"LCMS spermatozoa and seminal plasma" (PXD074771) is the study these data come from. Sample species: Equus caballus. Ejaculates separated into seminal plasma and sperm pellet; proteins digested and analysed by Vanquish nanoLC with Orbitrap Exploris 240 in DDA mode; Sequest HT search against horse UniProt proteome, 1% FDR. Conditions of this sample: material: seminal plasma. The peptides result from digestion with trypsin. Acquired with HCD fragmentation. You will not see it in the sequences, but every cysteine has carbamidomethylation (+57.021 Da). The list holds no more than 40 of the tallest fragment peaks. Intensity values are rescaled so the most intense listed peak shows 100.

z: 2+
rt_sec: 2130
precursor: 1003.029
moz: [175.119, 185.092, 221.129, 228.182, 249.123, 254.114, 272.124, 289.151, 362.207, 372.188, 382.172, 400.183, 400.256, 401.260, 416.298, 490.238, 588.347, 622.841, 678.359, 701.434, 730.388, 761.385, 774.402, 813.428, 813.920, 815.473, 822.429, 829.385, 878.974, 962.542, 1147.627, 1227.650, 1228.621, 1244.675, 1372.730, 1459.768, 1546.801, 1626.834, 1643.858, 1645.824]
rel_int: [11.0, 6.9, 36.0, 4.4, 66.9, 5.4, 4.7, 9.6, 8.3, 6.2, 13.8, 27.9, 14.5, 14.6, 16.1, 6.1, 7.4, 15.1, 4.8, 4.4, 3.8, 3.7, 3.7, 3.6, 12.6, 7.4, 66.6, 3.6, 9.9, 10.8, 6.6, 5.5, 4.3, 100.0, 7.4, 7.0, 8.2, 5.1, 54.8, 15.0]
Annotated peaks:
175.119: y1
416.298: y3
588.347: y5
701.434: y6
815.473: y7
962.542: y8
1147.627: y10
1244.675: y11
622.841: y11^2
1372.730: y12
1459.768: y13
730.388: y13^2
1546.801: y14
1643.858: y15
822.429: y15^2
878.974: y16^2
249.123: b2
362.207: b3
761.385: b7
1227.650: y11-NH3
678.359: y12-NH3^2
1626.834: y15-NH3
813.428: y15-H2O^2
813.920: y15-NH3^2
221.129: a2
185.092: int. PS
254.114: int. PSS-H2O
272.124: int. PSS
400.183: int. PSSQ
Proposed peptide: TFIPSSQPGQFNLGDIKR (confidence 99%)
Mods: none; Elemental formula: C90H141N25O27